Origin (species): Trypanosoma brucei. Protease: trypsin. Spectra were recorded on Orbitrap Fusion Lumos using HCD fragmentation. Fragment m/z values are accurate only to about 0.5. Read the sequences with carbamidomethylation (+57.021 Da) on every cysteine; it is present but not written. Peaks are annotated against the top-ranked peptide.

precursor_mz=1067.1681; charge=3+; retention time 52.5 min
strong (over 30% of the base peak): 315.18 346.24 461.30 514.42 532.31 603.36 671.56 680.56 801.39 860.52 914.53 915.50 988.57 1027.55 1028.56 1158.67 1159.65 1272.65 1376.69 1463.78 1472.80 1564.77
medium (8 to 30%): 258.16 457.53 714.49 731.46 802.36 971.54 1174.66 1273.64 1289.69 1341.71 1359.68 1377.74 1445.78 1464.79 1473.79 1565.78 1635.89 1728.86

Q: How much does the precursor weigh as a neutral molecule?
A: 3198.482 Da, where the mass equals 3 times (m/z − 1.00728).

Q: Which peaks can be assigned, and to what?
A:
- 346.24: y3 +AQK
- 461.30: y4 +D
- 532.31: y5 +A
- 603.36: y6 +A
- 731.46: y7 +Q
- 860.52: y8 +E
- 988.57: y9 +Q
- 1174.66: y11 +SV
- 1289.69: y12 +D
- 1376.69: y13 +S
- 1564.77: y15 +TS
- 801.39: b7
- 914.53: b8 +I
- 457.53: b8(2+)
- 1027.55: b9 +L
- 514.42: b9(2+)
- 1158.67: b10 +M
- 1272.65: b11 +N
- 1359.68: b12 +S
- 680.56: b12(2+)
- 1472.80: b13 +L
- 1635.89: b14 +Y
- 258.16: y2-17
- 714.49: y7-17
- 971.54: y9-17
- 1445.78: y14-18
- 1341.71: b12-18
- 802.36: b7 iso1
- 915.50: b8 iso1
- 1028.56: b9 iso1
- 1159.65: b10 iso1
- 1273.64: b11 iso1
- 1377.74: y13 iso1
- 1473.79: b13 iso1
- 1565.78: y15 iso1

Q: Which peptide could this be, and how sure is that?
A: {"RAQNSEDILMNSLYTSSDSVQEQAADAQK": "secure, 99%"}

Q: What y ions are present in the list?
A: y3, y4, y5, y6, y7, y8, y9, y11, y12, y13 and y15.

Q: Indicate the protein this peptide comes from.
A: Acetyl-CoA carboxylase, putative (Tb08.10K10.720, Q57YR7), residues 1337 to 1365.

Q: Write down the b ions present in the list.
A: b7, b8, b9, b10, b11, b12, b13 and b14.

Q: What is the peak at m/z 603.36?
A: m/z 603.36 corresponds to y6, i.e. the last 6 residues (AADAQK), charge 1+.